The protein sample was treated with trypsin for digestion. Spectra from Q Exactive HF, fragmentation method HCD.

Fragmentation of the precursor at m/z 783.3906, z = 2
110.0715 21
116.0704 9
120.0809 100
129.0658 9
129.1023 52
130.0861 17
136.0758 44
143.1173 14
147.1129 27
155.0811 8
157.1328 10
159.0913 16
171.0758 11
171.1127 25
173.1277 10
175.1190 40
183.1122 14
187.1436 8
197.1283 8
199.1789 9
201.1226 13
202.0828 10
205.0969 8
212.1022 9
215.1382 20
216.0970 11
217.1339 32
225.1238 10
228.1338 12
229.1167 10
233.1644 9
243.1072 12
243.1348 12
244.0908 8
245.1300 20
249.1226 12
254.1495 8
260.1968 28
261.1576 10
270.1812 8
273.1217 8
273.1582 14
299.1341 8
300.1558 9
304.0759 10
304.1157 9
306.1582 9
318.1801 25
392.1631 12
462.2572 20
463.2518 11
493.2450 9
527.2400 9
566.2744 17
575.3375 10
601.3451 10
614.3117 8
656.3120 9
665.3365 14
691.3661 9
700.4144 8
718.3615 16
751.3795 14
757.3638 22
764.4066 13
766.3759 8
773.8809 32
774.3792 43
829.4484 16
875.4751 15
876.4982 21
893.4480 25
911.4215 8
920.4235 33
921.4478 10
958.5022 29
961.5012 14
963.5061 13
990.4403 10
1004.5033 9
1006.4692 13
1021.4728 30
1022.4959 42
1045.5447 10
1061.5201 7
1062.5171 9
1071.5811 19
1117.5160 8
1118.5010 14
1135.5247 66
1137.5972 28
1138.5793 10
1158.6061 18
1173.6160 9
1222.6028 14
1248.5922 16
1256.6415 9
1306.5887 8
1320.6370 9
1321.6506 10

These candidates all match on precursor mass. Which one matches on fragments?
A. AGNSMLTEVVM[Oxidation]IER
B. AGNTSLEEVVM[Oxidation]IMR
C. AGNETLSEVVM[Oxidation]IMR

Answer: B, AGNTSLEEVVM[Oxidation]IMR.

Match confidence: 0.90
Close rivals: AGNTSLEEVVMIM[Oxidation]R (prob. 0.10)
Assignments for the first candidate: 129.0658: b2 | 175.1190: y1 | 243.1072: b3 | 306.1582: y2 | 527.2400: b6-NH3 | 566.2744: y4 | 601.3451: y5-CH4SO | 665.3365: y5 | 700.4144: y6-CH4SO | 751.3795: parent-CH4SO^2+ | 764.4066: y6 | 774.3792: parent-H2O^2+ | 829.4484: y7-CH4SO | 893.4480: y7 | 958.5022: y8-CH4SO | 1004.5033: y8-H2O | 1022.4959: y8 | 1071.5811: y9-CH4SO | 1158.6061: y10-CH4SO | 1222.6028: y10
Likely also present: IGFLNTYTYNGFR [z=2] - 171.1127: b2 | 318.1801: b3 | 493.2450: y4 | 656.3120: y5 | 920.4235: y7 | 1021.4728: y8 | 1248.5922: y10